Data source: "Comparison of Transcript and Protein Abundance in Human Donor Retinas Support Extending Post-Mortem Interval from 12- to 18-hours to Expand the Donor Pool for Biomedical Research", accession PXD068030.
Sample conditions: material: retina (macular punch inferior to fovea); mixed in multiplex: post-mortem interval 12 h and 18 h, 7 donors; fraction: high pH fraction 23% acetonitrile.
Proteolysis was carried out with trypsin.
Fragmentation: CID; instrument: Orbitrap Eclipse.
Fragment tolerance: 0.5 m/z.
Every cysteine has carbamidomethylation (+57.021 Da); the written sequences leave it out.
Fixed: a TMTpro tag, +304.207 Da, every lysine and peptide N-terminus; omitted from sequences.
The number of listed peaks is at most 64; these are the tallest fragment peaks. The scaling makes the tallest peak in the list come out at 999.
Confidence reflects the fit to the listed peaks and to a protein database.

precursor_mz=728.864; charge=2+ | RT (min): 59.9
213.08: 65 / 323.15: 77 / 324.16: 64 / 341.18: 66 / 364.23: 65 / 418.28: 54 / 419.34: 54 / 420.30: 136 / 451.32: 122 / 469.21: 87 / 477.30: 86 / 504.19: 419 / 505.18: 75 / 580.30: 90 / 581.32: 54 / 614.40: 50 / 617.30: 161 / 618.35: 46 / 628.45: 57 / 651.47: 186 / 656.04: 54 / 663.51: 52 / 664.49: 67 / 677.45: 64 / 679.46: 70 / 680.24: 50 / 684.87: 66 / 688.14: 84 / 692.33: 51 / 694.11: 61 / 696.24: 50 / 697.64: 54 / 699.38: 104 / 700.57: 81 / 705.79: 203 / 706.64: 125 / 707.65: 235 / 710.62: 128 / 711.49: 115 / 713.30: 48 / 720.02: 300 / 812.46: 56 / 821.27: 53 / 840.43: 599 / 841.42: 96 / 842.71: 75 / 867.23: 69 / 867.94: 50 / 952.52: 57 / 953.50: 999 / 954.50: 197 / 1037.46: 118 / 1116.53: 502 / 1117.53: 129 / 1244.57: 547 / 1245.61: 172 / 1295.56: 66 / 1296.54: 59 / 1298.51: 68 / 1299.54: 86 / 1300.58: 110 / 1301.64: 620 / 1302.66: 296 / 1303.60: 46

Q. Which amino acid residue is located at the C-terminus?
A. Histidine, symbol H.

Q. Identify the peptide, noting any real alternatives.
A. DCFIIYQGH
Confidence: secure, 99%

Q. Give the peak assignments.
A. y2 (213.08), y3-H2O (323.15), y3 (341.18), b1 (420.30), y4 (504.19), y4 isotope (505.18), b2 (580.30), y5 (617.30), y5 isotope (618.35), a3 (699.38), y6-NH3 (713.30), p-H2O++ (720.02), a4 (812.46), b4 (840.43), b4 isotope (841.42), b5 (953.50), b5 isotope (954.50), y8 (1037.46), b6 (1116.53), b6 isotope (1117.53), b7 (1244.57), b7 isotope (1245.61), b8 (1301.64), b8 isotope (1302.66)

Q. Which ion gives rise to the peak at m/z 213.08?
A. m/z 213.08 is y2: the last 2 residues (GH), charge 1+.